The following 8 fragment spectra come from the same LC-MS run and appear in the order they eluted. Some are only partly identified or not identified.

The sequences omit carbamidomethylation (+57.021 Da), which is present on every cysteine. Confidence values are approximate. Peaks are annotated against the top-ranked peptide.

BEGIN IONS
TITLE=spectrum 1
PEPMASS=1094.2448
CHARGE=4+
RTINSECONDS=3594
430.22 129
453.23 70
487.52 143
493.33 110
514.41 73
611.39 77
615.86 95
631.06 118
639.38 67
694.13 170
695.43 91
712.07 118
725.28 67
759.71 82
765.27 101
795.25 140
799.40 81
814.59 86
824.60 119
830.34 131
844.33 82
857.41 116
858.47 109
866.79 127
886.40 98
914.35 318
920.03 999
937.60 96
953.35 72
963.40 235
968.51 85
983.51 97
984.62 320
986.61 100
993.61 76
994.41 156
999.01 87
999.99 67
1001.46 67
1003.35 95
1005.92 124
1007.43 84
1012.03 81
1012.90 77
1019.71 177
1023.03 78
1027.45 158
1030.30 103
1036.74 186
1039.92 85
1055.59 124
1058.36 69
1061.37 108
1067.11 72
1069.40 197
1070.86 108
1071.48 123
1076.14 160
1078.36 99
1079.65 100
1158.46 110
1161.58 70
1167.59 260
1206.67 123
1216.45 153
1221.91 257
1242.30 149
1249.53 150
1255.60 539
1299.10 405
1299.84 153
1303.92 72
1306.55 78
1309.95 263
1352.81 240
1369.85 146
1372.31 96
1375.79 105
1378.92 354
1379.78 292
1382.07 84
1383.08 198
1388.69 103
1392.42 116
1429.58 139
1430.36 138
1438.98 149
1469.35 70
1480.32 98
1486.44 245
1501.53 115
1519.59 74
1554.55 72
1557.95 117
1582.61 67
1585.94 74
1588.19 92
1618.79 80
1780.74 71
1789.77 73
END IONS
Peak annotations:
  487.52 y4
  984.62 y9
  1055.59 y10 +A
  1255.60 y12 +AE
  1001.46 y19 2+
  1299.10 y24 2+
  1378.92 y25 2+ +C
  611.39 b5
  712.07 b6 +T
  639.38 b11 2+
  1167.59 y11-NH3
  430.22 b4-H2O
  857.41 b7-H2O
  1158.46 b10-H2O
  1501.53 b13-NH3
Suggested sequence: CASEYTYEDGTQLVCPECAHEWSADGTAEAPVEGDKVIK with an M+1 precursor (prob. 90%)
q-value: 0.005

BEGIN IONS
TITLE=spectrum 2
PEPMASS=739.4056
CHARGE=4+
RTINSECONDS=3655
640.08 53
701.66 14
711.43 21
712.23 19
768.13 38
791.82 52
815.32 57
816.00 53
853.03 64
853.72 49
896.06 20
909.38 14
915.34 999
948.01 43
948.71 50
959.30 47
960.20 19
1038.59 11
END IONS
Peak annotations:
  711.43 y12 2+
  815.32 y23 3+
  948.01 y27 3+
Suggested sequence: IVGELAAAQGKPVDIAGYYHPNVE(me)LTSK (prob. 20%) / IVGELAAAQGKPVD(me)IAGYYHPNVELTSK (prob. 10%) / something unlisted (prob. 70%)
Positional isomers that this scan does not fully resolve.

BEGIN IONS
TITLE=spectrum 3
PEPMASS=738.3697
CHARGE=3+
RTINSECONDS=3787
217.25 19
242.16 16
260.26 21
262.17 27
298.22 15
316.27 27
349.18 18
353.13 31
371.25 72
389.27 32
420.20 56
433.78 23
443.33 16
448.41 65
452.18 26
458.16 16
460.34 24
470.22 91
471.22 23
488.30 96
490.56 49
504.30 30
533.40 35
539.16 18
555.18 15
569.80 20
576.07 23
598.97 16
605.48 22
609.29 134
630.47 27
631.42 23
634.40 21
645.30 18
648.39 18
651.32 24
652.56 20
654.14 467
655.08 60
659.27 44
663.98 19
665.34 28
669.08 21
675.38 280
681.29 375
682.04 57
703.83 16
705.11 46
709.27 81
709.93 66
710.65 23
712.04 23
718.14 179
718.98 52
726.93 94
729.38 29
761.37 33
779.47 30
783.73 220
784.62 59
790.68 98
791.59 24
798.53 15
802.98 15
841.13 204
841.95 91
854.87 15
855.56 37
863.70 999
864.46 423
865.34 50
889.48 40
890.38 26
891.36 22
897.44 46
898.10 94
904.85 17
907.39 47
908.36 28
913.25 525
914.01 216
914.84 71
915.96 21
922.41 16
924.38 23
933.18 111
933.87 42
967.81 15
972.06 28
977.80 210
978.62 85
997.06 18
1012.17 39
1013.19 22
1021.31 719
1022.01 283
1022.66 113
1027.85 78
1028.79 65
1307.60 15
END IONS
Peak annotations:
  262.17 y2 +SR
  504.30 y4 +LE
  651.32 y5 +F
  605.48 y10 2+
  654.14 y11 2+ +P
  718.14 y12 2+ +Q
  783.73 y13 2+ +M
  863.70 y14 2+ +C
  913.25 y15 2+ +V
  609.29 y15 3+
  977.80 y16 2+ +E
  1021.31 y17 2+ +S
  681.29 y17 3+
  260.26 b3 +TAS
  389.27 b4 +E
  488.30 b5 +V
  779.47 b7 +CM
  907.39 b8 +Q
  371.25 b4-H2O
  470.22 b5-H2O
  761.37 b7-H2O
  675.38 y17-H2O 3+ or y17-NH3 3+
  709.27 y12-H2O 2+ or y12-NH3 2+
  471.22 b5-H2O isotope
  908.36 b8 isotope
Suggested sequence: TASEVCMQPTE(me)VKSFLESR (prob. 65%) / TASEVCMQPTEVK(me)SFLESR (prob. 10%) / TASEVCMQPTEVKSFLE(me)SR (prob. 5%) / something unlisted (prob. 20%)
Positional isomers that this scan does not fully resolve.

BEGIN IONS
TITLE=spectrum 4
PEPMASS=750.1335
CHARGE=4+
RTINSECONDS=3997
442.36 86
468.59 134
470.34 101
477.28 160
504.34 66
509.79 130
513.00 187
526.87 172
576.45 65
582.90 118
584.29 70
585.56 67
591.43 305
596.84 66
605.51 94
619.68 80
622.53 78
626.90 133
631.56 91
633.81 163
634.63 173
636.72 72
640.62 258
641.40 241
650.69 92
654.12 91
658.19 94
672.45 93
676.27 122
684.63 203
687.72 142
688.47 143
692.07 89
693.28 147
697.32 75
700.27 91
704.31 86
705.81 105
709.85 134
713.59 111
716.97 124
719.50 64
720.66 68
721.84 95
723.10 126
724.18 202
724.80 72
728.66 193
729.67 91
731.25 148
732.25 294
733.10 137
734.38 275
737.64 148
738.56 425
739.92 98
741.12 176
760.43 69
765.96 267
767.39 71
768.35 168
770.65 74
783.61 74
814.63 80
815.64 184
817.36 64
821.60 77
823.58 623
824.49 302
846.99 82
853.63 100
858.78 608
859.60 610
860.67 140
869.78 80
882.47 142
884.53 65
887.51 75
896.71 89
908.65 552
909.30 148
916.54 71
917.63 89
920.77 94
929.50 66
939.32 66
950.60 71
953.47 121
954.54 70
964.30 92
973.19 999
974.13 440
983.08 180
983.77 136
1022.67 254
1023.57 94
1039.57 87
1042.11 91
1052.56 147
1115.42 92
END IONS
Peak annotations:
  765.96 y13 2+
  823.58 y14 2+ +D
  858.78 y15 2+ +A
  908.65 y16 2+ +V
  973.19 y17 2+ +E
  1022.67 y18 2+ +V
  768.35 b7
  882.47 b8 +N
  953.47 b9 +A
  1052.56 b10 +V
  591.43 b11 2+ +E
  815.64 b15 2+
  954.54 b9 isotope
Suggested sequence: LLRDNGVNAVEVADYTGFPEMMDGRVK with an M+1 precursor (prob. 99%)
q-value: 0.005

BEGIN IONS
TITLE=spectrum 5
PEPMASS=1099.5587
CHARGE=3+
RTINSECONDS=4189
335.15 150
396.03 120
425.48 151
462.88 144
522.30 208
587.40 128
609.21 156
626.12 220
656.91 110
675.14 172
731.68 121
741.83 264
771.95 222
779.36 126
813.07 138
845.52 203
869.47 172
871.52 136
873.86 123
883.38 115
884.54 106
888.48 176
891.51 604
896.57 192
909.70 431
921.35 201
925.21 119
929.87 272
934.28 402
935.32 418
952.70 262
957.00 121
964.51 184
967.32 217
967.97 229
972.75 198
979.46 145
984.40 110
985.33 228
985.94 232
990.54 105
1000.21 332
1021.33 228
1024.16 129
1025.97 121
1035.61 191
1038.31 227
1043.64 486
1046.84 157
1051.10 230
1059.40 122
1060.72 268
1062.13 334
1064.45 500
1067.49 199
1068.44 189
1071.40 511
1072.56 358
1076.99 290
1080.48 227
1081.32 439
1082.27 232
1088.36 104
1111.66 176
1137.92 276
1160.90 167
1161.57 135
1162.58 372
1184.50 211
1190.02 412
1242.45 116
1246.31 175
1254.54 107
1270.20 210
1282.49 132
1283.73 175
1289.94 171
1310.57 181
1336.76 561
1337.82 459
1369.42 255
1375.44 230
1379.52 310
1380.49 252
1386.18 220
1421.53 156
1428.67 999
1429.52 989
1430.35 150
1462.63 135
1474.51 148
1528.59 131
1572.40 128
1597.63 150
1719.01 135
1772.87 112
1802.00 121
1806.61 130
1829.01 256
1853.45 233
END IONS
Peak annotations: no assignments
Suggested sequence: unidentified

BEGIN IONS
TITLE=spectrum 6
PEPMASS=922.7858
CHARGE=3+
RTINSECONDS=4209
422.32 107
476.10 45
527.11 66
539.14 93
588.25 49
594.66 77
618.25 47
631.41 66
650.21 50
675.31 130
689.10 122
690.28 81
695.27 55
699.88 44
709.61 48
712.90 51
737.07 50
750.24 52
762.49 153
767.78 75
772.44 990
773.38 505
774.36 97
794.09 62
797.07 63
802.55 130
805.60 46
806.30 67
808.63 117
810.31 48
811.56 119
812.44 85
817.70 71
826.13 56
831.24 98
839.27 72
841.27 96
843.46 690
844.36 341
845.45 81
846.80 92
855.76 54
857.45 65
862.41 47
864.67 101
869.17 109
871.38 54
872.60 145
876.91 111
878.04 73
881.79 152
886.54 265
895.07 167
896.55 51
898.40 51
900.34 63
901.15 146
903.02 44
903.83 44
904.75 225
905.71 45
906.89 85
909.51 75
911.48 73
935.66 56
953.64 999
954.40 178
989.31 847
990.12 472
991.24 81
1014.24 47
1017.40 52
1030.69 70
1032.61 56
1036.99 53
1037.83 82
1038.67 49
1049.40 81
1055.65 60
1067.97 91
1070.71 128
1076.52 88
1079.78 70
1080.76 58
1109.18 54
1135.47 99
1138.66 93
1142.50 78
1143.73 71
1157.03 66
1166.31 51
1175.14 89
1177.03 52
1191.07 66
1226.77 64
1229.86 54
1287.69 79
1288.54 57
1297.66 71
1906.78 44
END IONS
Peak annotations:
  588.25 y6
  675.31 y7 +S
  772.44 y8 +P
  843.46 y9 +A
  422.32 y9 2+
  712.90 y14 2+
  864.67 y17 2+ +TSD
  909.51 b8
  1138.66 b11 +GAT
  773.38 y8 isotope
  844.36 y9 isotope
Suggested sequence: IYAEIVGYGATSDGYDM(ox)VAPSGEGAVR with an M+2 precursor (prob. 80%) / something unlisted (prob. 20%)

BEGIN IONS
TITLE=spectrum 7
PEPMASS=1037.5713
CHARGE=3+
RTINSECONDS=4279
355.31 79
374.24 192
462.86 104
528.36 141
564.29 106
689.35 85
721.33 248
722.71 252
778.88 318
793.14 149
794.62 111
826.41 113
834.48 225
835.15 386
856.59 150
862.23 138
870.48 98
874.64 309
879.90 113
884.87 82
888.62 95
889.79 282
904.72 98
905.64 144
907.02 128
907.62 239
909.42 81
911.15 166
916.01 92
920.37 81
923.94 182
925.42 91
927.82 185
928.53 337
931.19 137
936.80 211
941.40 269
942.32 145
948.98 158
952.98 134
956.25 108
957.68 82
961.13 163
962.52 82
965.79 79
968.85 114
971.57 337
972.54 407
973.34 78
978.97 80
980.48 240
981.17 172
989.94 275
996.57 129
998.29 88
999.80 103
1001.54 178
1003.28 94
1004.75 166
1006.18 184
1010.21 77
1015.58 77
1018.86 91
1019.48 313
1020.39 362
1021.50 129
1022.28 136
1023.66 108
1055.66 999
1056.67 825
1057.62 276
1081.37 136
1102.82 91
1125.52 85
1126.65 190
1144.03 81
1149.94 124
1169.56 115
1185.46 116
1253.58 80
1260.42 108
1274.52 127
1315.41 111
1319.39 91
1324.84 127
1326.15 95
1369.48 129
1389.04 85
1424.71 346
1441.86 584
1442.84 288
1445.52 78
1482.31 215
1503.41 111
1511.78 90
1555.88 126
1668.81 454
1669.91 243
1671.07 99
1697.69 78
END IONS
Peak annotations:
  374.24 y3 +QVK
  1055.66 y10
  528.36 y10 2+
  1126.65 y11 +A
  1441.86 y14 +PAF
  721.33 y14 2+
  907.02 y17 2+ +KEI
  999.80 y27 3+
  355.31 b3 +IIQ
  925.42 b8
  1555.88 b13
  778.88 b13 2+
  1668.81 b14 +I
  835.15 b14 2+
  1319.39 b24 2+
  1482.31 b27 2+ +VQV
  907.62 b8-H2O
  874.64 b15-H2O 2+
  1056.67 y10 isotope
  1442.84 y14 isotope
  1669.91 b14 isotope
Suggested sequence: IIQQIEAEQMNKEIPAFAPGDTVIVQVK with an M+1 precursor (prob. 65%) / something unlisted (prob. 35%)

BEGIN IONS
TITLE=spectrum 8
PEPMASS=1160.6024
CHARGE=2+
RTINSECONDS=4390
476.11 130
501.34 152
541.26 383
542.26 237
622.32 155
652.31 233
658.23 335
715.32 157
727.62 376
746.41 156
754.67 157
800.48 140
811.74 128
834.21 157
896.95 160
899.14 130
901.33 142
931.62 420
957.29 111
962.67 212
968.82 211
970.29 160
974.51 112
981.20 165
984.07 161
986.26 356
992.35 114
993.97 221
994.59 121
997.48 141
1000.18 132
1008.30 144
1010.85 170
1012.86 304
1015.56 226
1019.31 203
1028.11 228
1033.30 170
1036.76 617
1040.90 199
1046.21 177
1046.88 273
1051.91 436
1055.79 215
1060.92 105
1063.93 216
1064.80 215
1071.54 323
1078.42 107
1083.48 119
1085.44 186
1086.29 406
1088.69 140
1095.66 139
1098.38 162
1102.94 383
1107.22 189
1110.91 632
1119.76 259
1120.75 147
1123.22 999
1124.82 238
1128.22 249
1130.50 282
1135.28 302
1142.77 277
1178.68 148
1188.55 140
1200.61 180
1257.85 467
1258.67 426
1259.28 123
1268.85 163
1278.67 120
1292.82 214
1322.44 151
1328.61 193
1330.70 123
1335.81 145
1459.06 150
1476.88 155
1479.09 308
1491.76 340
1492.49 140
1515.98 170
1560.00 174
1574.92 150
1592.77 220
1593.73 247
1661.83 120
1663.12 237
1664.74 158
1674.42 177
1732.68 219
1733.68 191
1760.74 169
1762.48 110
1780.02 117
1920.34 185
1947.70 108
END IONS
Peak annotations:
  541.26 y5
  727.62 y7 +GE
  1200.61 y12
  1257.85 y13 +G
  1328.61 y14 +A
  1491.76 y15 +Y
  746.41 y15 2+
  1661.83 y17 +GL
  1036.76 y21 2+
  658.23 b6
  715.32 b7 +G
  1119.76 b11
  1592.77 b16
  1574.92 b16-H2O
  800.48 a8
  1120.75 b11 isotope
  1258.67 y13 isotope
  1593.73 b16 isotope
Suggested sequence: SCLLLAGLYAGGETSVGEPAPTR with an M+1 precursor (prob. 90%)
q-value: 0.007

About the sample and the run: Label-free quantitative proteomics of the free-living diazotroph Azotobacter chroococcum grown under nitrogen-fixing (diazotrophic) and/or phosphorus-mobilizing conditions. Cells were sampled at matched growth and consumption rates to compare proteome changes between conditions. The dataset was later reanalysed to test how statistical methods affect functional enrichment. Proteins were subjected to digestion with trypsin. Fragmentation by CID; spectra measured on Orbitrap Fusion. Fragment tolerance: 0.5 m/z.